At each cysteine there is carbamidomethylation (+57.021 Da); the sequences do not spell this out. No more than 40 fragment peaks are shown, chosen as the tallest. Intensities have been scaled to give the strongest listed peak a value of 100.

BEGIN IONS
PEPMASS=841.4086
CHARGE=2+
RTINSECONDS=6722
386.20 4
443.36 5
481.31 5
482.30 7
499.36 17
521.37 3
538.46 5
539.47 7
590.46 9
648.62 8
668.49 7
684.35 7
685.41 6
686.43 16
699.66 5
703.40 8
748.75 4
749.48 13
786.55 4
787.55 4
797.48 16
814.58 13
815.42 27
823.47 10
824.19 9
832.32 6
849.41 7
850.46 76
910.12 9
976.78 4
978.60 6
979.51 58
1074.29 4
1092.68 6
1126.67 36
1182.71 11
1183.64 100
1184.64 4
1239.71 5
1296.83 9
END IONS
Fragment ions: 443.36 is y3 +EER[Label:13C(6)15N(4)] | 590.46 is y4 +F | 850.46 is y6 +PY | 979.51 is y7 +E | 1126.67 is y8 +F | 1183.64 is y9 +G | 1296.83 is y10 +L | 749.48 is y12 2+ +SN | 386.20 is b4 | 499.36 is b5 +L | 703.40 is b7 +GF | 1092.68 is b10 +EPY | 1239.71 is b11 +F | 481.31 is b5-H2O | 482.30 is b5-NH3 | 538.46 is b6-H2O | 539.47 is b6-NH3 | 686.43 is b7-NH3 | 814.58 is b8-H2O | 815.42 is b8-NH3 | 1184.64 is y9 13C
Match: ALSNLGFEPYFEER[Label:13C(6)15N(4)] 99%
Modifications: a heavy SILAC label on R14
Molecular formula: C71[13C]6H110N14[15N]4O24
Theoretical neutral mass: 1680.8023 Da
Bonds covered: 8 of 13
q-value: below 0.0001
Source protein: ribonucleoside-diphosphate reductase (nrdF, A0A0H3K6R4)
Residues whose order the peaks leave open: A1-L2, S3-N4, P9-Y10, E12-R14

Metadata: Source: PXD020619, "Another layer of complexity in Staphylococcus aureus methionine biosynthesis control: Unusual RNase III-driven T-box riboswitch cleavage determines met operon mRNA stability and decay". Taxonomy: Staphylococcus aureus subsp. aureus str. Newman. Digestion was done with trypsin. The spectra were recorded with CID fragmentation. Fragment tolerance: 0.5 m/z.